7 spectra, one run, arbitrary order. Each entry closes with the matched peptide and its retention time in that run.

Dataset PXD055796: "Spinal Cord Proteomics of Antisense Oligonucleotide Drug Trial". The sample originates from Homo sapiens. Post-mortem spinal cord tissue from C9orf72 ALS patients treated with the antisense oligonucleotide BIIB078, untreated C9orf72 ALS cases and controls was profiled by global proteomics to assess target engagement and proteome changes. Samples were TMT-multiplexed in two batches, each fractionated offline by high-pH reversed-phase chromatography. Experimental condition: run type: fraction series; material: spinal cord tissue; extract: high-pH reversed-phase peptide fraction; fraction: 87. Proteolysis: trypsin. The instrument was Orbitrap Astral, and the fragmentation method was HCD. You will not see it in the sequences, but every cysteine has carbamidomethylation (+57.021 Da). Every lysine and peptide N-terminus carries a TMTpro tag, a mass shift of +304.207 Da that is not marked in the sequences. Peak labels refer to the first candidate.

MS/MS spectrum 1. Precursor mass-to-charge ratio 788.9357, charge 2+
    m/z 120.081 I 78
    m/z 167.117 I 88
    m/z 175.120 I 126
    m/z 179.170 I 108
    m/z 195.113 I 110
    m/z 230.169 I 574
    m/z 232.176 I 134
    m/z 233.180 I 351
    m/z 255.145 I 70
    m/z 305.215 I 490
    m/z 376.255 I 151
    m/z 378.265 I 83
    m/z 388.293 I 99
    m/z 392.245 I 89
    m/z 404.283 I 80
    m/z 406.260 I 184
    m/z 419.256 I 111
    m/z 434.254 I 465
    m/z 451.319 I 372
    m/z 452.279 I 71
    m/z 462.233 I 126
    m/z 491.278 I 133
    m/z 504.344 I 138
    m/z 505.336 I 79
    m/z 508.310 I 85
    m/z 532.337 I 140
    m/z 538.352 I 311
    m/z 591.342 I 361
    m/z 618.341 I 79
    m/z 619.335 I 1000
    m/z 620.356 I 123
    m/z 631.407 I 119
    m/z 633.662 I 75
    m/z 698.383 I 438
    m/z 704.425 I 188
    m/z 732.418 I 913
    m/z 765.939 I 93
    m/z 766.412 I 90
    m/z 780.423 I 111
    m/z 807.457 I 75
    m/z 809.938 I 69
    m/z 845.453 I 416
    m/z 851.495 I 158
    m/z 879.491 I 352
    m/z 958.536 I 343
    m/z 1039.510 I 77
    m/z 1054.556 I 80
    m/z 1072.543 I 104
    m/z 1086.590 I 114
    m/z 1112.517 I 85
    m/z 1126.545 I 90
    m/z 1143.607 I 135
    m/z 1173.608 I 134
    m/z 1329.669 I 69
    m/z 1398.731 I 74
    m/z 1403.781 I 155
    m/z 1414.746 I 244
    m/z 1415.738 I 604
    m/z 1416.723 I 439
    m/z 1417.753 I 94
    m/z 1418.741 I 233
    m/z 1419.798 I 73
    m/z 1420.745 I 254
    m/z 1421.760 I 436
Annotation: F immonium at 120.081, cleaved tag at 305.215, a1 at 406.260, b1 at 434.254, y1 at 451.319, b2 at 491.278, y2 at 538.352, a3 at 591.342, b3 at 619.335, y3 at 698.383, a4 at 704.425, b4 at 732.418, parent-17^2 at 780.423, y4 at 845.453, a5 at 851.495, b5 at 879.491, y5 at 958.536, b6 at 1039.510, y6 at 1086.590, b7 at 1126.545, y7 at 1143.607
Call: EGQIFCSK
Probability: 99%
Alternatives: none close
Eluted at 4.7 min

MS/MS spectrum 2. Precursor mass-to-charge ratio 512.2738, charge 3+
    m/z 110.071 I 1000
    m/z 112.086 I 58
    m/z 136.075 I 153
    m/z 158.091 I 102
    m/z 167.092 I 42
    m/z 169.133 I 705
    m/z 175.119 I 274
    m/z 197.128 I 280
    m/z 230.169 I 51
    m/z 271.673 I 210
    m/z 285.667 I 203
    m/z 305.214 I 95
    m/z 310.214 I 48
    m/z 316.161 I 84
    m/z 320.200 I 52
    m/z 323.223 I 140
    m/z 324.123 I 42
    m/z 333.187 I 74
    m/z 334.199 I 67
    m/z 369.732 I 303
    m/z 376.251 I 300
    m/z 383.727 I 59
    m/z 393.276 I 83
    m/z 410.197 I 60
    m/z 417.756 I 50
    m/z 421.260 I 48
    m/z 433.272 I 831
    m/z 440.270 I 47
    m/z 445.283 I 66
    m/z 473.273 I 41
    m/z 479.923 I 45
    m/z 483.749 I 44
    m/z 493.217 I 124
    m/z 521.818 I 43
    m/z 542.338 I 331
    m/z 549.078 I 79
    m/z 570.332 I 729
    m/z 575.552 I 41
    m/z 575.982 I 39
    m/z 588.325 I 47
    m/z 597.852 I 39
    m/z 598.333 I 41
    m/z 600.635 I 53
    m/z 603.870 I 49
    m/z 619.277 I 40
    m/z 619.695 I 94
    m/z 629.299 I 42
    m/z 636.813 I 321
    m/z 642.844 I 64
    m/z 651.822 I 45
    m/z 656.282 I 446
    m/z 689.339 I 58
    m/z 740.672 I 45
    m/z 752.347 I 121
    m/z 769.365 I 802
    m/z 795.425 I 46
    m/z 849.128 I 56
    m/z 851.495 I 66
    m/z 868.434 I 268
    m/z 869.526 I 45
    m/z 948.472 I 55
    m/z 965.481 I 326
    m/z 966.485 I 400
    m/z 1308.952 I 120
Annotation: H immonium at 110.071, R-17 immonium at 112.086, Y immonium at 136.075, y1-17 at 158.091, int. PV-28 at 169.133, y1 at 175.119, int. PV at 197.128, b3^2 at 285.667, cleaved tag at 305.214, int. PVL at 310.214, y3-17 at 316.161, y3 at 333.187, b4^2 at 334.199, b1 at 376.251, b5^2 at 383.727, b2 at 433.272, b6^2 at 440.270, int. PVLY at 473.273, y4 at 493.217, a3 at 542.338, b3 at 570.332, y5 at 656.282, y6-17 at 752.347, y6 at 769.365, y7 at 868.434, y8 at 965.481
Call: AGHPVLYCSAR
Probability: 99%
Alternatives: none close
Eluted at 1.7 min

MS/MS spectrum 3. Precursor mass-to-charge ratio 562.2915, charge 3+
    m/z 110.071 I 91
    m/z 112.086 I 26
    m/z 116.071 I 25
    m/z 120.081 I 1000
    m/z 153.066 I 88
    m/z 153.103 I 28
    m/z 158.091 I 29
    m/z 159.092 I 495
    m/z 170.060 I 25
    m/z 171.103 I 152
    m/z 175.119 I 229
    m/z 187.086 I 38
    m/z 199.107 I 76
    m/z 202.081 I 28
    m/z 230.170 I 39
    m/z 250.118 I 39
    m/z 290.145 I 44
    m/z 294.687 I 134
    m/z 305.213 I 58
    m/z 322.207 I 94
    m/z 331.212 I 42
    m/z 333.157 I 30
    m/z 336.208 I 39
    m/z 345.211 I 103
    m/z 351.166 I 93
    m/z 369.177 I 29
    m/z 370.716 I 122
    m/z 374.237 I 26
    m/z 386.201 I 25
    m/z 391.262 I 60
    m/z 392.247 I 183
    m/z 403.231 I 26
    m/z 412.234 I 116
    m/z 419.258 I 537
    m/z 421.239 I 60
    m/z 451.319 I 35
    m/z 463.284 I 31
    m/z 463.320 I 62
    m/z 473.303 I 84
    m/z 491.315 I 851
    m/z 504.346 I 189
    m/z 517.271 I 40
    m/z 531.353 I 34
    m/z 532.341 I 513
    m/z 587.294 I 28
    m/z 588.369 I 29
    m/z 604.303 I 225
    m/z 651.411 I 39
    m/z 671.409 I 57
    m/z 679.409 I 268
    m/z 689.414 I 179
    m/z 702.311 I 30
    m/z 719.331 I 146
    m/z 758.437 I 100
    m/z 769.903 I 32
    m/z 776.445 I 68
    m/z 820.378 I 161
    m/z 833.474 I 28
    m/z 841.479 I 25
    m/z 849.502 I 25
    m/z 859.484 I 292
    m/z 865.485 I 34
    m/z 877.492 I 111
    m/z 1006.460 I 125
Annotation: R-17 immonium at 112.086, F immonium at 120.081, y1-17 at 158.091, W immonium at 159.092, y1 at 175.119, int. SN at 202.081, y2 at 290.145, cleaved tag at 305.213, y6-18^2 at 351.166, y3-17 at 386.201, a1 at 391.262, y3 at 403.231, b1 at 419.258, a2 at 504.346, y4 at 517.271, b2 at 532.341, y5 at 604.303, a3 at 651.411, b3 at 679.409, y6-17 at 702.311, y6 at 719.331, y7 at 820.378, b4 at 865.485, y8 at 1006.460
Call: NIFWTDSNLDR
Probability: 99%
Alternatives: none close
Eluted at 8.9 min

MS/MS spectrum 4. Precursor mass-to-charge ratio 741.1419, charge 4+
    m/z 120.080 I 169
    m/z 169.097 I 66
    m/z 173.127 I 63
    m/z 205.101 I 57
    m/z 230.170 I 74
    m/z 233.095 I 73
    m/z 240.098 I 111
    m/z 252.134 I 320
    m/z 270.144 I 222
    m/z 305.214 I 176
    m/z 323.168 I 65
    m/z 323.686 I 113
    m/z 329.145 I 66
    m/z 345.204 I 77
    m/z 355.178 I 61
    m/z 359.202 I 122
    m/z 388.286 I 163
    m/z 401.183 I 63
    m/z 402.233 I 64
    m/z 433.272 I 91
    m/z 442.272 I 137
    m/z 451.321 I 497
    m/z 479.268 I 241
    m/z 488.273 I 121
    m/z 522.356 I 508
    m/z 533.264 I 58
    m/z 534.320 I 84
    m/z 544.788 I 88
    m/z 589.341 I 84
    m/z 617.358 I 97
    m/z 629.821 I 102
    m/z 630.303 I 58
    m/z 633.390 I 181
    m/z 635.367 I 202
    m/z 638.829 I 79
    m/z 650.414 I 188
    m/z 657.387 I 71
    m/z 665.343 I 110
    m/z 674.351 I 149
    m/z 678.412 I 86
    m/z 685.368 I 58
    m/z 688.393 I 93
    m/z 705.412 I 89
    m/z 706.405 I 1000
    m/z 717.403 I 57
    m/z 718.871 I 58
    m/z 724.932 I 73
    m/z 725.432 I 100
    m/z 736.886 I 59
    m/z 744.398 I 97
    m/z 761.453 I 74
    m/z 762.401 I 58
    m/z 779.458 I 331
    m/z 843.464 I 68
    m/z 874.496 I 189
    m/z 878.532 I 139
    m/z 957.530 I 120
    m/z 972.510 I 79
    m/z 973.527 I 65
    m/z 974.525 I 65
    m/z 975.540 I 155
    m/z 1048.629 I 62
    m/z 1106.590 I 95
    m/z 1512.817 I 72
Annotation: int. AP at 169.097, int. TM-28 at 205.101, int. TM at 233.095, int. TAP-18 at 252.134, int. TAP at 270.144, cleaved tag at 305.214, int. EQA at 329.145, int. PATM at 401.183, b1 at 433.272, y1 at 451.321, y2 at 522.356, b2 at 534.320, b3-18 at 617.358, y3-17 at 633.390, b3 at 635.367, y3 at 650.414, a4 at 678.412, b4-18 at 688.393, b4 at 706.405, parent-17^4 at 736.886, y4-18 at 761.453, y4 at 779.458, b6 at 874.496, y5 at 878.532, b7-18 at 957.530, b7 at 975.540, y7 at 1048.629, b8 at 1106.590
Call: QTTAPATMSTAASGTTMGLVEQAK
Probability: 99%
Alternatives: none close
Eluted at 8.7 min

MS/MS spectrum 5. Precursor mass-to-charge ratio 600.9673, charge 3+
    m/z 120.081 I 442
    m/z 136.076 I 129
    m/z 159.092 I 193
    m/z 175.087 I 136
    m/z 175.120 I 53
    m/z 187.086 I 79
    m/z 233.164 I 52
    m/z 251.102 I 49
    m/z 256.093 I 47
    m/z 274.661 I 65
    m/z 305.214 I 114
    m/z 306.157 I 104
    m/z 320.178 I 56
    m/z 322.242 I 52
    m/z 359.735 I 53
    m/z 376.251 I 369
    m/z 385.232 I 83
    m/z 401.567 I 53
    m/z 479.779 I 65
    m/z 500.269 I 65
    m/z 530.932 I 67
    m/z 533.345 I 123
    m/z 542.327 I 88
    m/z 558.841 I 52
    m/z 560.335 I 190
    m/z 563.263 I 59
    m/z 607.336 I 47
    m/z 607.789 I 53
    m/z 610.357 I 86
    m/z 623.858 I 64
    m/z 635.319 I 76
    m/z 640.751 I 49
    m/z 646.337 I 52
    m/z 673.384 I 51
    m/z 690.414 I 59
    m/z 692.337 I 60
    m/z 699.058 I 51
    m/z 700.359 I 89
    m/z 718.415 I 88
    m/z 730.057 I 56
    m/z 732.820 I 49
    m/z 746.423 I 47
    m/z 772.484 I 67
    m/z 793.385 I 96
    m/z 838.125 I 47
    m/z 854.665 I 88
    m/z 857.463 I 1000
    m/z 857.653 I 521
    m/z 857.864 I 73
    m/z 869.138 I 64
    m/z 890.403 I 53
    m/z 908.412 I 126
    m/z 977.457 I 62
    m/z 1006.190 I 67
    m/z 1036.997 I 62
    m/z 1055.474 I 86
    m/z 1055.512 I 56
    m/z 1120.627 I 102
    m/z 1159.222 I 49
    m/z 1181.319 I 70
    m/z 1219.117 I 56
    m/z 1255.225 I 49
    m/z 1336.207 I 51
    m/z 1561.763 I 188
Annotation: F immonium at 120.081, W immonium at 159.092, y1 at 175.120, cleaved tag at 305.214, y2 at 306.157, b1 at 376.251, b3-18 at 542.327, b3 at 560.335, y5 at 635.319, y6 at 692.337, a4 at 718.415, b4 at 746.423, y7 at 793.385, y8-18 at 890.403, y8 at 908.412, y9 at 1055.474
Call: APSWFDTGLSEMR
Probability: 99%
Alternatives: none close
Eluted at 10.4 min

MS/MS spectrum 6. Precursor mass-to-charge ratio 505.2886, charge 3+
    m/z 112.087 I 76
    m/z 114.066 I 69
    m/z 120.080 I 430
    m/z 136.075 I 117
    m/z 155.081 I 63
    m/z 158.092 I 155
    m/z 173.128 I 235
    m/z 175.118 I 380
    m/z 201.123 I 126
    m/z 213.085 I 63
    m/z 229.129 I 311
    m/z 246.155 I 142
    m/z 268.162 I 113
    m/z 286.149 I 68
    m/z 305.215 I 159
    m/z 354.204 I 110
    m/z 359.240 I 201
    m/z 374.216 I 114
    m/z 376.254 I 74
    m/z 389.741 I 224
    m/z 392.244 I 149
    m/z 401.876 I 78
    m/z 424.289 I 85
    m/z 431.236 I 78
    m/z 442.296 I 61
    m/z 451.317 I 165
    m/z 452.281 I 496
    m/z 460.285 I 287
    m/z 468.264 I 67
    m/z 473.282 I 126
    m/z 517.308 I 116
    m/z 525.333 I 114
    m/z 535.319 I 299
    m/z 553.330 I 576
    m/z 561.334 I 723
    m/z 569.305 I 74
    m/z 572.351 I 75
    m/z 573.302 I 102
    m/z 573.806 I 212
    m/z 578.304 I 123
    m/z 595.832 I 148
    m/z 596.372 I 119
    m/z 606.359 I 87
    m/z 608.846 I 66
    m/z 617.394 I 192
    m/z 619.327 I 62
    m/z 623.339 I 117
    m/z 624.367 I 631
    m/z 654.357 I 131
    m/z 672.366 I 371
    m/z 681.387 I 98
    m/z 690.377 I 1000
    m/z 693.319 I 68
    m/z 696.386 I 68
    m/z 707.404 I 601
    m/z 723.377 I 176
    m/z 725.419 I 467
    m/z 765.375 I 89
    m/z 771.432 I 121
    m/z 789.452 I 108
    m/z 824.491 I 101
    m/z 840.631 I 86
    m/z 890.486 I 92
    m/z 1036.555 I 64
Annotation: R-17 immonium at 112.087, F immonium at 120.080, y1-17 at 158.092, int. TV-28 at 173.128, y1 at 175.118, int. TV at 201.123, y2-17 at 229.129, y2 at 246.155, cleaved tag at 305.215, y3 at 359.240, a1 at 424.289, b1 at 452.281, y4 at 460.285, a2 at 525.333, b2-18 at 535.319, b2 at 553.330, y5 at 561.334, a3 at 596.372, b3-18 at 606.359, b3 at 624.367, y6-18 at 672.366, y6 at 690.377, b4-18 at 707.404, b4 at 725.419, y7-18 at 771.432, y7 at 789.452, b5 at 824.491, y8 at 890.486, b7-18 at 1036.555
Call: FTATVETTIAR
Probability: 99%
Alternatives: none close
Eluted at 6.8 min

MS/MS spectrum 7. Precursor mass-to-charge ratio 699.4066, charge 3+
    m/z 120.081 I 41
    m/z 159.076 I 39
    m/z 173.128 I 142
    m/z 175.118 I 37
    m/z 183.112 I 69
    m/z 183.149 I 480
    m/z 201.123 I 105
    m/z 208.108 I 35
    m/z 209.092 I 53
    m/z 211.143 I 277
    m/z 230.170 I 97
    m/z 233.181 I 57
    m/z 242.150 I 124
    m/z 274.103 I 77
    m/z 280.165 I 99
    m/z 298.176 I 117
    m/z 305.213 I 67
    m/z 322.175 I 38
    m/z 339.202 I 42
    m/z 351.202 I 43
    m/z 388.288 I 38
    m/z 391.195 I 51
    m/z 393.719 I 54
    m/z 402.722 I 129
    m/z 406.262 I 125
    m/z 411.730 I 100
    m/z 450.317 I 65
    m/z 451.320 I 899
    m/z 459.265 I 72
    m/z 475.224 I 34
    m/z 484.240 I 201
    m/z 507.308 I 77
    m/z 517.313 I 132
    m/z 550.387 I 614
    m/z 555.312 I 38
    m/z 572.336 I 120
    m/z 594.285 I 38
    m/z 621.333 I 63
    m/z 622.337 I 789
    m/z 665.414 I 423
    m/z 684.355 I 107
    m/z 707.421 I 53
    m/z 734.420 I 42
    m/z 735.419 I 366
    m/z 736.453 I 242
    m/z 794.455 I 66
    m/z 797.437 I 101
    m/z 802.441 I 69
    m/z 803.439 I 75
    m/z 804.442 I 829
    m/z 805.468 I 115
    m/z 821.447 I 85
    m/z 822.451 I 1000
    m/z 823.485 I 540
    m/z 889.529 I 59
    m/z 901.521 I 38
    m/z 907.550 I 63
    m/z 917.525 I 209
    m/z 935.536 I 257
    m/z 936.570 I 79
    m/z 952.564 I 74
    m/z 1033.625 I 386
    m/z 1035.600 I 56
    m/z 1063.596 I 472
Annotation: int. SA at 159.076, int. LS-28 at 173.128, int. LS-18 at 183.112, int. PL-28 at 183.149, int. LS at 201.123, int. PL at 211.143, int. IQ at 242.150, int. SAD at 274.103, int. PLS-18 at 280.165, int. PLS at 298.176, cleaved tag at 305.213, int. IQP at 339.202, b1 at 406.262, y1 at 451.320, int. PLSAD at 484.240, b2 at 507.308, y7^2 at 517.313, y2 at 550.387, y8-18^2 at 572.336, b3 at 622.337, y3 at 665.414, a4 at 707.421, b4 at 735.419, y4 at 736.453, a5 at 794.455, b5-18 at 804.442, y5-18 at 805.468, b5 at 822.451, y5 at 823.485, b6-18 at 917.525, b6 at 935.536, y6 at 936.570, y7 at 1033.625, a7 at 1035.600, b7 at 1063.596
Call: TTDLSIQPLSADVK
Probability: 99%
Alternatives: none close
Eluted at 9.7 min